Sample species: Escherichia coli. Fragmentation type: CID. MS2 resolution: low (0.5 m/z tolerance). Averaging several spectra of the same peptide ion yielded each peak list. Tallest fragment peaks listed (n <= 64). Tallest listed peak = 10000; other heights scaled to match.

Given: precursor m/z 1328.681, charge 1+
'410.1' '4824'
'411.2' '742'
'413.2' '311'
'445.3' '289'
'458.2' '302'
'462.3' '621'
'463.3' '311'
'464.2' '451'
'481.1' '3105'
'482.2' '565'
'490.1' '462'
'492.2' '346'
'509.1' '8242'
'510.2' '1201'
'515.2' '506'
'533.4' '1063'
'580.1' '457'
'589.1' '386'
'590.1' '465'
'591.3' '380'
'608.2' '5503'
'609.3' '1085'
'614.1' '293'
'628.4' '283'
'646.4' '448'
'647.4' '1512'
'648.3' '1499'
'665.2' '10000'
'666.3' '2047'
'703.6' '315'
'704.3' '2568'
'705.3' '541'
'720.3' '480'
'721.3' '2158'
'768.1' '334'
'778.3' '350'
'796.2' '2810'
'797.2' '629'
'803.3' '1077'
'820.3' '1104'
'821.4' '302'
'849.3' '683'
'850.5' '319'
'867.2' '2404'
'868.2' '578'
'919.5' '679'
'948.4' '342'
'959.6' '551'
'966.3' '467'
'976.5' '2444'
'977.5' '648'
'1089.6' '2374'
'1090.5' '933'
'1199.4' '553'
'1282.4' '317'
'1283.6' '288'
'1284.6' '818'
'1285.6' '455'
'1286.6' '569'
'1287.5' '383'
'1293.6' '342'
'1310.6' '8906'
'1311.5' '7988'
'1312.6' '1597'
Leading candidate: Q(pyro)QIGVVGMAVMGR
ID confidence: high, 99%
Elemental formula: C56H97N17O16S2
Cleavages seen: 8 of 12
Protein match: 6-phosphogluconate dehydrogenase, decarboxylating (gnd, P00350)
Location: 4-16
Taxon: Escherichia coli
Matched peaks: {"b4": 410.1, "b4 13C": 411.2, "a5": 481.1, "b5": 509.1, "b5 13C": 510.2, "b6": 608.2, "b6 13C": 609.3, "b7-H2O": 647.4, "b7": 665.2, "b7 13C": 666.3, "y7-NH3": 704.3, "y7-NH3 13C": 705.3, "y7": 721.3, "b8": 796.2, "b8 13C": 797.2, "y8-NH3": 803.3, "y8": 820.3, "y8 13C": 821.4, "b9": 867.2, "b9 13C": 868.2, "y10": 976.5, "y10 13C": 977.5, "y11": 1089.6, "y11 13C": 1090.5, "parent-H2O": 1310.6}